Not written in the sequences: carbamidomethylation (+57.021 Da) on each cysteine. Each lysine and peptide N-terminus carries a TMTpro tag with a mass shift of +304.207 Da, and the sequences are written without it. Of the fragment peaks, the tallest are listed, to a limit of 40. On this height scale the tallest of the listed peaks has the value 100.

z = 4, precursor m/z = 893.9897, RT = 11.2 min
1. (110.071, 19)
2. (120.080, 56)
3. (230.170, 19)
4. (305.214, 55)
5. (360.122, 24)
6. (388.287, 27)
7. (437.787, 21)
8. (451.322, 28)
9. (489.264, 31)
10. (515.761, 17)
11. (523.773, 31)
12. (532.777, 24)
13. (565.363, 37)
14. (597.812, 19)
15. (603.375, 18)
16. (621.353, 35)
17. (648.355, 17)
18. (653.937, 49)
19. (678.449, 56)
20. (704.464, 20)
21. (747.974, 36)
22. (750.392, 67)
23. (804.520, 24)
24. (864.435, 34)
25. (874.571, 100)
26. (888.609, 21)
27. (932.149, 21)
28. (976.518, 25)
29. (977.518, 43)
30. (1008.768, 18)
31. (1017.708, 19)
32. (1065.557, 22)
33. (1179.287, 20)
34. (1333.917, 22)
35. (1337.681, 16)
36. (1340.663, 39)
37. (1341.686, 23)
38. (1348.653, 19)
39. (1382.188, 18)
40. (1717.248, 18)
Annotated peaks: 451.322 [y1]; 565.363 [y2]; 678.449 [y3]; 874.571 [y5]; 437.787 [y5++]; 653.937 [y6++]; 704.464 [y7++]; 747.974 [y8++]; 804.520 [y9++]; 621.353 [b3]; 750.392 [b4]; 864.435 [b5]; 977.518 [b6]; 1340.663 [b9]; 1341.686 [b18-NH3++]; 120.080 [imm(F)]; 305.214 [whole tag]
Peptide: TSQENISFETM(ox)YDVLSTKPVLNK
Reliability: 0.99
Modifications: oxidation on M11; Bond coverage: 13 of 22; From protein: Acid ceramidase (ASAH1, Q13510); Taxon: Homo sapiens; Observed mass: 3571.930 Da; Residues the ladder does not order: T1-Q3, S7-E9, T10-V14, P19-V20

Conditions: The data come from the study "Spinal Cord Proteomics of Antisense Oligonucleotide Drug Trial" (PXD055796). The sample comes from Homo sapiens. Urea lysis, LysC/trypsin digestion, HLB desalting, TMT labelling with a pooled internal standard per batch, high-pH reversed-phase offline fractionation, nano C18 180-min gradient, data-dependent HCD MS/MS on Orbitrap Astral. The digest was prepared with trypsin. The peptide ions were fragmented by HCD; the mass spectrometer was Orbitrap Astral.